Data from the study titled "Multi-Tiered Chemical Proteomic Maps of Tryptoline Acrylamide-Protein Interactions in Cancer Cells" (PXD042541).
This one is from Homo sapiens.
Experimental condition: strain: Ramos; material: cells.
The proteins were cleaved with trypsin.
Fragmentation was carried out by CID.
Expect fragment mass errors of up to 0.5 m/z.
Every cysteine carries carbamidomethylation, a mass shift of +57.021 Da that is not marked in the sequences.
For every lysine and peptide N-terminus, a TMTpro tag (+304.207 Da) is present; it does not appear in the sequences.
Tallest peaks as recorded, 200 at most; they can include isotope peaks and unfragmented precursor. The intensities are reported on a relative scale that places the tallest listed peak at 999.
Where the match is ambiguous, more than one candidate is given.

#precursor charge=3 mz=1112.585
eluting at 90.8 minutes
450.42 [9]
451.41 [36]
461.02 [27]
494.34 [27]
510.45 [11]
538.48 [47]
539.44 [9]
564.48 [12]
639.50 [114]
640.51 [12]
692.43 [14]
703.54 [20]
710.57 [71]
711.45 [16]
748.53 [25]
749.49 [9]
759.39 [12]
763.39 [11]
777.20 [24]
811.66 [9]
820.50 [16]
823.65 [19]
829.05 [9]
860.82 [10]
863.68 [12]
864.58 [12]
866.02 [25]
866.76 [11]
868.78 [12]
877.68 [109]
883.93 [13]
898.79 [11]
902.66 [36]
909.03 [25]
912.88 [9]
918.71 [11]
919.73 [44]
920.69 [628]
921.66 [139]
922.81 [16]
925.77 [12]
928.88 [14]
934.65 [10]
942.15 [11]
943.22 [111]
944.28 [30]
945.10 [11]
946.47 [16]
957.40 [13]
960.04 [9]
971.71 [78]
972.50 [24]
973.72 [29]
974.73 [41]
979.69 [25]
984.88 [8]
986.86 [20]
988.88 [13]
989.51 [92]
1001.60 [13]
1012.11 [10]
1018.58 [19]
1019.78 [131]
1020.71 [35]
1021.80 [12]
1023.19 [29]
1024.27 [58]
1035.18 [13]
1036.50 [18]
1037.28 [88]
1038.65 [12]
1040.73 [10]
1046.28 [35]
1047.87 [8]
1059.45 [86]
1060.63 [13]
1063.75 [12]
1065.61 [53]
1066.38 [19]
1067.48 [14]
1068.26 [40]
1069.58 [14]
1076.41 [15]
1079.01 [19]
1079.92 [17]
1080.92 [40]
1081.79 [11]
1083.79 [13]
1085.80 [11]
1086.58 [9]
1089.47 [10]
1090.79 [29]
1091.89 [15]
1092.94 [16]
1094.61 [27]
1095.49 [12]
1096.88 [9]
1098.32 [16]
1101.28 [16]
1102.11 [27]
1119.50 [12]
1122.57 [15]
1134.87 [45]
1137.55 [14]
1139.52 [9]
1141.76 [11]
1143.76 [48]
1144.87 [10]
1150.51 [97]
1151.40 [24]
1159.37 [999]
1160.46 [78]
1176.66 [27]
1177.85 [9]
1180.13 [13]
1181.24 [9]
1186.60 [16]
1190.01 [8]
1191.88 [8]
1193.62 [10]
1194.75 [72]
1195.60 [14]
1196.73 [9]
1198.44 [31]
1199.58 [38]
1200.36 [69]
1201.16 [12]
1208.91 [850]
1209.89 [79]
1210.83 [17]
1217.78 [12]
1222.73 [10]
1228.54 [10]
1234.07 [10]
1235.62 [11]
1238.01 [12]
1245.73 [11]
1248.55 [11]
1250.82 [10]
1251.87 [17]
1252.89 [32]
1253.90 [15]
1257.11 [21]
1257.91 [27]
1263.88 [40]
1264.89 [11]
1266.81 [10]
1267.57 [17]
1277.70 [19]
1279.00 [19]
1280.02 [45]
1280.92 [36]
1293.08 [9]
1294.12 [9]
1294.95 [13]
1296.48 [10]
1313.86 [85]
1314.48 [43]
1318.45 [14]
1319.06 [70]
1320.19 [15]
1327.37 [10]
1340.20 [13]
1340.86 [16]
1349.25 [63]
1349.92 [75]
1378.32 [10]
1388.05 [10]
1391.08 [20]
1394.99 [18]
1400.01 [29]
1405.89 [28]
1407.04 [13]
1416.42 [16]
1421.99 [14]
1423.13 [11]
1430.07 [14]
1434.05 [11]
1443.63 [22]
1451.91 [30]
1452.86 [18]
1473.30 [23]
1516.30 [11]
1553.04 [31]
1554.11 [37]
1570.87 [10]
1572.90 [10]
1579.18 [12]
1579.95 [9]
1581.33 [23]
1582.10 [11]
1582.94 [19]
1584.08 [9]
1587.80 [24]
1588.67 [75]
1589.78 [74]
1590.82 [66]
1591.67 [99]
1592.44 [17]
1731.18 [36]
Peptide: SLSRPTTETQFSNMGMEDVPLATSK
Reliability: very strong
Runners-up: -
Formula: C130[13C]14H237N33[15N]4O48S2; Calculated monoisotopic mass: 3334.7034 Da; Precursor neutral mass: 3334.733 Da; Order not fixed by the main ion series: S1-R4, P5-E8, T9-Q10, S12-N13, P20-L21
Assigned peaks: 451.41 y1 | 538.48 y2 | 539.44 y2 M+1 | 639.50 y3 | 640.51 y3 M+1 | 710.57 y4 | 711.45 y4 M+1 | 748.53 b4 | 749.49 b4 M+1 | 877.68 b13^2 | 902.66 y6-18 | 920.69 y6 | 921.66 y6 M+1 | 943.22 b14^2 | 971.71 b15^2 | 1019.78 y7 | 1020.71 y7 M+1 | 1037.28 b16^2 | 1080.92 y17^2 | 1134.87 y8 | 1150.51 b18-18^2 or b18-17^2 | 1159.37 b18^2 | 1176.66 b8 | 1177.85 b8 M+1 | 1208.91 b19^2 | 1263.88 y9 | 1264.89 y9 M+1 | 1313.86 b21^2 | 1349.25 b22^2 | 1400.01 b23^2 | 1405.89 b10 | 1407.04 b10 M+1 | 1451.91 y11 | 1452.86 y11 M+1 | 1553.04 b11 | 1554.11 b11 M+1